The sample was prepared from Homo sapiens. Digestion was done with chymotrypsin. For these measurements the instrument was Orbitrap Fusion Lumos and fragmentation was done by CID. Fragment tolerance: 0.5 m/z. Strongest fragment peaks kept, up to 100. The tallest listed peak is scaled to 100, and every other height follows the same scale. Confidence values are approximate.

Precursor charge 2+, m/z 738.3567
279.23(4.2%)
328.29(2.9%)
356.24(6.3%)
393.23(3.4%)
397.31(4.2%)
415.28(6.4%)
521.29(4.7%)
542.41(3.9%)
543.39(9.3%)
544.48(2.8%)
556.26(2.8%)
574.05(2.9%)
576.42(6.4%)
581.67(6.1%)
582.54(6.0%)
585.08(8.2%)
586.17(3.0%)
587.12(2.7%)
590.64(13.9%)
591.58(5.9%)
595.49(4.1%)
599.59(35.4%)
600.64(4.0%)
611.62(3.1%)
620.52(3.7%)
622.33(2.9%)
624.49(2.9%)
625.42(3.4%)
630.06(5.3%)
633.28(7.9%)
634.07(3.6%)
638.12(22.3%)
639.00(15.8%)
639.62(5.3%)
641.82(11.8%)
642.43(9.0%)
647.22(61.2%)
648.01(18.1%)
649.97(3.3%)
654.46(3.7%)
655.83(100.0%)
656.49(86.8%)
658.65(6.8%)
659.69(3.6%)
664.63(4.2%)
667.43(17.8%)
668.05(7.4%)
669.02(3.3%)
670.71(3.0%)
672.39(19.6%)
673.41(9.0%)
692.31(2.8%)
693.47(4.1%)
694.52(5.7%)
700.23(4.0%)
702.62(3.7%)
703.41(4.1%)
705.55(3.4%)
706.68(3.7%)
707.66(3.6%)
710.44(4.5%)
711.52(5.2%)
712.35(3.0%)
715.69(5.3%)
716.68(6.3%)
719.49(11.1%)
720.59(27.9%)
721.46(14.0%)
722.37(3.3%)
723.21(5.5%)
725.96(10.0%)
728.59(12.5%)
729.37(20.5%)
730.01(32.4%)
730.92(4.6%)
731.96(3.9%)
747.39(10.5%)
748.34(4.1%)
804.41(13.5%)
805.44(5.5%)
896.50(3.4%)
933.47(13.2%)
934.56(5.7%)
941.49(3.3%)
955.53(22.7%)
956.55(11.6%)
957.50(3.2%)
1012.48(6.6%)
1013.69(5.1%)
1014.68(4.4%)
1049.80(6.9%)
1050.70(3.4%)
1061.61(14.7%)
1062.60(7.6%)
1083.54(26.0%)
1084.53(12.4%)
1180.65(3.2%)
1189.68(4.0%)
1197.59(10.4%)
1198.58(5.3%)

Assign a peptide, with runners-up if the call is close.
{"AAGSQKEGPEGANLF": "99%"}

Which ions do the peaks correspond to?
{"279.23": "y(2)", "393.23": "y(3)", "397.31": "b(5)-18", "415.28": "b(5)", "521.29": "y(5)", "543.39": "b(6)", "544.48": "b(6) iso1", "599.59": "b(13)^2+", "633.28": "y(6)-17", "655.83": "b(14)^2+", "667.43": "y(13)^2+", "672.39": "b(7)", "673.41": "b(7) iso1", "747.39": "y(7)", "748.34": "y(7) iso1", "804.41": "y(8)", "805.44": "y(8) iso1", "933.47": "y(9)", "934.56": "y(9) iso1", "955.53": "b(10)", "956.55": "b(10) iso1", "1012.48": "b(11)", "1061.61": "y(10)", "1062.60": "y(10) iso1", "1083.54": "b(12)", "1084.53": "b(12) iso1", "1180.65": "b(13)-17", "1189.68": "y(11)", "1197.59": "b(13)", "1198.58": "b(13) iso1"}

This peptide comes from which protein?
CUGBP Elav-like family member 1 (CELF1, Q92879), residues 390 to 404; the same sequence is also encoded elsewhere (other genes: 1).

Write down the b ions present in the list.
b5, b6, b7, b10, b11, b12, b13 and b14.